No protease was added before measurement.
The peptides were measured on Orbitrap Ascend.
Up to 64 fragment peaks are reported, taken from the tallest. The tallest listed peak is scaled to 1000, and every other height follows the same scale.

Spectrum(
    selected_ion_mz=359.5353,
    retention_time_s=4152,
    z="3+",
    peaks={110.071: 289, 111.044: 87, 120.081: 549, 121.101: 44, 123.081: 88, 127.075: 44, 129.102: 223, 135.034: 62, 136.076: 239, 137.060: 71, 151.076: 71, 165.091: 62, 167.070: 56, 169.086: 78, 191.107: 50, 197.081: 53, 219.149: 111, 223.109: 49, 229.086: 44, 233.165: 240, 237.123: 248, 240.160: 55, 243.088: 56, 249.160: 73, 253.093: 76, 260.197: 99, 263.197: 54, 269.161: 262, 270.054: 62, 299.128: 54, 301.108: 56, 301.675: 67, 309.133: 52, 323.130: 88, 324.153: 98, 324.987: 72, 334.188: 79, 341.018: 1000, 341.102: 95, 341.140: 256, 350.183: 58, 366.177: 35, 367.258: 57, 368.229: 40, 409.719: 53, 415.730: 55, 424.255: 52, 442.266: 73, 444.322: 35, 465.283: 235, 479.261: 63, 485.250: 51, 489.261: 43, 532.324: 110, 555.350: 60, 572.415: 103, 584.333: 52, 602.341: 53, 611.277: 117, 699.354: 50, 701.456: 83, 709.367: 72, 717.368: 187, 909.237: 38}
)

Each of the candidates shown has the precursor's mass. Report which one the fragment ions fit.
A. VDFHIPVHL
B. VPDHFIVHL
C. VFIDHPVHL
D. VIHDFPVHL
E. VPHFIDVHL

C fits best.

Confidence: 99%
Marked peaks: F immonium at 120.081, H immonium at 110.071, y2 at 269.161, y4 at 465.283, y6 at 717.368, a2 at 219.149, int HPV at 334.188, b6 at 709.367, y5^2+ at 301.675, y6-18^2+ at 350.183, y7^2+ at 415.730, y5 at 602.341, y6-18 at 699.354, y8^2+ at 489.261, y3 at 368.229, int IDH at 366.177